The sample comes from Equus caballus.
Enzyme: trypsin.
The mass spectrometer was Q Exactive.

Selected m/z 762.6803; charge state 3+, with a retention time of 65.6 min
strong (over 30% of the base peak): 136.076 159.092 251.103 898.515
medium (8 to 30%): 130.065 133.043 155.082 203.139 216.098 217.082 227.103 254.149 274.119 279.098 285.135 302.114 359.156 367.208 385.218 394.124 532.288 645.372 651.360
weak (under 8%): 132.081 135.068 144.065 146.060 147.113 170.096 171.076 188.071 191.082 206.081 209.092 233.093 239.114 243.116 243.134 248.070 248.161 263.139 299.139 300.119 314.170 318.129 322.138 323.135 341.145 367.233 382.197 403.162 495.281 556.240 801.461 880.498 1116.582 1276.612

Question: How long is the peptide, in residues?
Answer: The peptide has 19 residues.

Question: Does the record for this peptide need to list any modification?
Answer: Yes, the following: carbamidomethylation on C9.

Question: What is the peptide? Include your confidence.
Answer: DYDWTSELC(cam)SMPGVIFHTK - confident

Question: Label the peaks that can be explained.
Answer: [(147.113, "y1 +K"), (248.161, "y2 +T"), (385.218, "y3 +H"), (532.288, "y4 +F"), (645.372, "y5 +I"), (801.461, "y7 +GV"), (898.515, "y8 +P"), (1116.582, "y10 +SM"), (1276.612, "y11 +C(cam)"), (279.098, "b2 +DY"), (394.124, "b3 +D"), (367.208, "y3-H2O"), (880.498, "y8-H2O"), (251.103, "a2"), (155.082, "PG internal"), (217.082, "SE internal"), (239.114, "HT internal"), (243.134, "EL internal"), (248.070, "C(cam)S internal"), (254.149, "PGV internal"), (274.119, "DW-CO internal"), (285.135, "FH internal"), (300.119, "TSE-H2O internal"), (302.114, "DW internal"), (318.129, "TSE internal"), (367.233, "PGVI internal"), (403.162, "DWT internal"), (651.360, "PGVIFH internal"), (133.043, "imm C(cam)"), (136.076, "imm Y"), (159.092, "imm W")]

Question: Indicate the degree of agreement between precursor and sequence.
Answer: Computed m/z 762.6784, giving +2.5 ppm error.

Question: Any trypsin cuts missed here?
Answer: The peptide contains none.

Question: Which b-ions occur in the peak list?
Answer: b2 and b3.